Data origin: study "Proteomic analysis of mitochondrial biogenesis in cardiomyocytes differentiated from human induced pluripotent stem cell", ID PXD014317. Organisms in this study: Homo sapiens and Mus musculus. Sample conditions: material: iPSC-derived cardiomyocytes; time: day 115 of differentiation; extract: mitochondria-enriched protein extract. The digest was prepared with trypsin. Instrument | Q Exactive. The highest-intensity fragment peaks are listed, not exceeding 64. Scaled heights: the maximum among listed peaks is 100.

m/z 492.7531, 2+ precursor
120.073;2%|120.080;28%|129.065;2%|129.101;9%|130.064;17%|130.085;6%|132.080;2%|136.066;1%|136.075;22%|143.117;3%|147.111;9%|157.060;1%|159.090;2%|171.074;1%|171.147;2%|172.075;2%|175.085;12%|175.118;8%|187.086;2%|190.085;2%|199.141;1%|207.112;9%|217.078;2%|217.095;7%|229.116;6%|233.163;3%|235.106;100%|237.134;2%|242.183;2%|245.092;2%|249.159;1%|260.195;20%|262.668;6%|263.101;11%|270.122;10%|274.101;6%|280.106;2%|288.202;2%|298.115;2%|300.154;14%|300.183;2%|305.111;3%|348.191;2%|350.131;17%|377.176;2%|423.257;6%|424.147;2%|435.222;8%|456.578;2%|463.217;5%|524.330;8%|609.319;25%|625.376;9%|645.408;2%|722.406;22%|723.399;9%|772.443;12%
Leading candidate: DFIDAYLK
Confidence: 0.98
Mods: none
Molecular formula: C47H69N9O14
Theoretical neutral mass: 983.4964 Da
Precursor error: -4.8 ppm
Backbone bonds with an ion: 5 of 7
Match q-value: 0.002
Protein match: Cytochrome P450 2J2 (CYP2J2, P51589)
Species: Homo sapiens
Precursor neutral mass: 983.492 Da
Peak annotations: 147.11 [y1 +K], 260.20 [y2 +L], 423.26 [y3 +Y], 609.32 [y5 +DA], 722.41 [y6 +I], 263.10 [b2 +DF], 129.10 [y1-H2O], 130.09 [y1-NH3], 242.18 [y2-H2O], 245.09 [b2-H2O], 235.11 [a2], 348.19 [a3], 229.12 [int. ID], 300.15 [int. IDA], 350.13 [int. DAY], 463.22 [int. IDAY], 120.08 [imm F], 136.08 [imm Y]